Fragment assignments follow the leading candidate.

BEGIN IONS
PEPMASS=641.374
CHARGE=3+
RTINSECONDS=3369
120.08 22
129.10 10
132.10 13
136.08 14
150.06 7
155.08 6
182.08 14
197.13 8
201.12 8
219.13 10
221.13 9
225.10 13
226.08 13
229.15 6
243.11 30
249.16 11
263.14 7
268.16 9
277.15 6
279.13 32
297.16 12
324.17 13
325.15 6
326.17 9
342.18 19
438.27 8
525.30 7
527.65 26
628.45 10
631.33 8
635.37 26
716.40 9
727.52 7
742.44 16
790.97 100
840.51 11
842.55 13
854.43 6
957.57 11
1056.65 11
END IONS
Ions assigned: y(1) +L at 132.10 | y(5) at 628.45 | y(6) +V at 727.52 | y(7) +D at 842.55 | y(8) +D at 957.57 | y(9) +V at 1056.65 | y(13)^2 at 742.44 | y(14)^2 +P at 790.97 | y(14)^3 at 527.65 | y(15)^2 +V at 840.51 | b(2) +QN at 243.11 | b(3) +V at 342.18 | b(2)-H2O at 225.10 | b(2)-NH3 at 226.08 | b(3)-H2O at 324.17 | b(3)-NH3 at 325.15 | precursor-H2O^3 at 635.37 | internal PG at 155.08 | internal VP at 197.13 | internal PGI at 268.16 | internal PGIEK at 525.30
Assignment: QNVPGIEKVDDVVKRLL [firm]
Modifications: none
Intensity explained: 64%
Backbone bonds with an ion: 9 of 16
Protein's organism: Homo sapiens
Order not shown by the fragments: Q1-N2, G5-K8, V13-L16

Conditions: organism=Homo sapiens. Experimental condition: strain: HEK 293T; extract: chymotrypsin digest. The digest was prepared with chymotrypsin. The fragmentation method was HCD, and the measurements were made on Q Exactive.